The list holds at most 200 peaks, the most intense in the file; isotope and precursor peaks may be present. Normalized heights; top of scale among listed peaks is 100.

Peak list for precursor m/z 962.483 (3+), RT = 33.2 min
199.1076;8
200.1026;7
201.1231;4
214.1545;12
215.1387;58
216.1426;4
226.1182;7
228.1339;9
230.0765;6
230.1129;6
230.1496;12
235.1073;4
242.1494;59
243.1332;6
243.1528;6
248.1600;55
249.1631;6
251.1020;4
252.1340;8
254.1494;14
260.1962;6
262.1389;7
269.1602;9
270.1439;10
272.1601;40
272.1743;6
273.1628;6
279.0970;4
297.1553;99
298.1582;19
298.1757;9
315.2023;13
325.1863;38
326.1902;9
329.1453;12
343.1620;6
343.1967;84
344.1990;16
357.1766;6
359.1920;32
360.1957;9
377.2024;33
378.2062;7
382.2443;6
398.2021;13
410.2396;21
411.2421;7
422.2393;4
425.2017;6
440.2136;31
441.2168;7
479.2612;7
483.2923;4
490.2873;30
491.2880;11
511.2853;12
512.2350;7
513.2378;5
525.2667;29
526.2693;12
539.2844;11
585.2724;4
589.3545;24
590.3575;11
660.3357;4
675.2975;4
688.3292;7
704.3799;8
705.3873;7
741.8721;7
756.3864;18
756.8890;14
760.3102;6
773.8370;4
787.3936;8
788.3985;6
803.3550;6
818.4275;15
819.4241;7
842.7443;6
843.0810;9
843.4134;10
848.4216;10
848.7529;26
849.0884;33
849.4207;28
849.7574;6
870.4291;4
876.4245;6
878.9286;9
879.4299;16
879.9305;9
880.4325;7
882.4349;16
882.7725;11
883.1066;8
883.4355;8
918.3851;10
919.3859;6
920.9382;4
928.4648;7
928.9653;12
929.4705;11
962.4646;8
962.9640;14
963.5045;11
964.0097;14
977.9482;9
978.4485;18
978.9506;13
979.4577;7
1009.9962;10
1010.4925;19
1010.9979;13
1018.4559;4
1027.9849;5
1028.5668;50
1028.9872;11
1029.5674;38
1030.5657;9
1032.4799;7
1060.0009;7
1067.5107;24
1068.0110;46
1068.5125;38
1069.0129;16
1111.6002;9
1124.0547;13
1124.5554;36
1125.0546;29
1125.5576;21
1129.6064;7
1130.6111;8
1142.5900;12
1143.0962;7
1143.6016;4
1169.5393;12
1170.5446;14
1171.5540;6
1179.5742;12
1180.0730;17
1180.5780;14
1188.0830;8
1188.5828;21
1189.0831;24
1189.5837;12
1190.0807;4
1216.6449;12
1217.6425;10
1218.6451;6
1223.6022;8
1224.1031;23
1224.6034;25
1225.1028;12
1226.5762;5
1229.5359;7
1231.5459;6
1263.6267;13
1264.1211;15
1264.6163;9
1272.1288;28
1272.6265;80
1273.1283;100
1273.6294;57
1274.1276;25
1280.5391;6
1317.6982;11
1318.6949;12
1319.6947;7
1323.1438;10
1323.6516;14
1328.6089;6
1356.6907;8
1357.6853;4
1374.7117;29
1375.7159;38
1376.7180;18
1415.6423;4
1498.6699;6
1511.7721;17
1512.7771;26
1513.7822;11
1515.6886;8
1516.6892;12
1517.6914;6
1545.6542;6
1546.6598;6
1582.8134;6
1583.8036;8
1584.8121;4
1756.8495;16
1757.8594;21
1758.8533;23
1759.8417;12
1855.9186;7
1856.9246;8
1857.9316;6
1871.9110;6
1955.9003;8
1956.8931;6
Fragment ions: TP internal at 199.1076, AQ internal at 200.1026, a3 at 214.1545, IT internal at 215.1387, IT internal 13C at 216.1426, LN internal at 228.1339, ND internal at 230.0765, y2-H2O at 230.1496, b3 at 242.1494, IE internal at 243.1332, b3 13C at 243.1528, y2 at 248.1600, y2 13C at 249.1631, DY-CO internal at 251.1020, TPA-H2O internal at 252.1340, GIT-H2O internal at 254.1494, TPA internal at 270.1439, GIT internal at 272.1601, GIT internal 13C at 273.1628, DY internal at 279.0970, PAQ internal at 297.1553, PAQ internal 13C at 298.1582, a4 at 315.2023, b4-H2O at 325.1863, b4-H2O 13C at 326.1902, NDV internal at 329.1453, LND internal at 343.1620, b4 at 343.1967, b4 13C at 344.1990, QID internal at 357.1766, y3-H2O at 359.1920, y3-H2O 13C at 360.1957, y3 at 377.2024, y3 13C at 378.2062, TPAQ internal at 398.2021, PAQI internal at 410.2396, PAQI internal 13C at 411.2421, b5-H2O at 422.2393, PLND internal at 440.2136, PLND internal 13C at 441.2168, a6 at 483.2923, y4 at 490.2873, y4 13C at 491.2880, b6 at 511.2853, PAQID internal at 525.2667, PAQID internal 13C at 526.2693, PLNDV internal at 539.2844, y5 at 589.3545, y5 13C at 590.3575, PAQIDY internal at 688.3292, y6 at 704.3799, y6 13C at 705.3873, y14 2+ at 756.3864, y14 2+ 13C at 756.8890, y7 at 818.4275, y7 13C at 819.4241, y16-NH3 2+ at 870.4291, b17 2+ at 878.9286, b17 2+ 13C at 879.4299, b17 2+ 13C2 at 879.9305, b17 2+ 13C3 at 880.4325, b18-NH3 2+ at 920.9382, y17 2+ at 928.4648, y17 2+ 13C at 928.9653, y17 2+ 13C2 at 929.4705, y18 2+ at 1009.9962, y18 2+ 13C at 1010.4925, y18 2+ 13C2 at 1010.9979, y9 at 1028.5668, y9 13C at 1029.5674, y9 13C2 at 1030.5657, y19 2+ at 1067.5107, y19 2+ 13C at 1068.0110, y19 2+ 13C2 at 1068.5125, y19 2+ 13C3 at 1069.0129, y20 2+ at 1124.0547, b11 at 1129.6064, b11 13C at 1130.6111, y21-NH3 2+ at 1179.5742, y21-NH3 2+ 13C at 1180.0730, y21-NH3 2+ 13C2 at 1180.5780, y21 2+ at 1188.0830, y21 2+ 13C at 1188.5828, y21 2+ 13C2 at 1189.0831, y21 2+ 13C3 at 1189.5837, y11 at 1216.6449, y11 13C at 1217.6425, y11 13C2 at 1218.6451, y22 2+ at 1223.6022, y23-NH3 2+ at 1263.6267, y23-NH3 2+ 13C at 1264.1211, y23-NH3 2+ 13C2 at 1264.6163, y23 2+ at 1272.1288, y23 2+ 13C at 1272.6265, y23 2+ 13C2 at 1273.1283, y23 2+ 13C3 at 1273.6294, y12 at 1317.6982, y12 13C at 1318.6949, y12 13C2 at 1319.6947, y13-H2O at 1356.6907, y13-H2O 13C at 1357.6853, y13 at 1374.7117, y13 13C at 1375.7159, y13 13C2 at 1376.7180, y14 at 1511.7721, y14 13C at 1512.7771, y14 13C2 at 1513.7822, y15 at 1582.8134, y15 13C at 1583.8036, y15 13C2 at 1584.8121, b17 at 1756.8495, b17 13C at 1757.8594, b17 13C2 at 1758.8533, b17 13C3 at 1759.8417, y17 at 1855.9186, y17 13C at 1856.9246, y17 13C2 at 1857.9316
Rank 1: AGITPAQIDYVC(pam)AHGTSTPLNDVIETK, 75%
Measured neutral mass: 2884.427 Da

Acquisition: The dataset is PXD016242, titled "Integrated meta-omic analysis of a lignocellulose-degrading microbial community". Digestion of the proteins employed trypsin. Fragmentation was carried out by HCD, with Q Exactive as the instrument.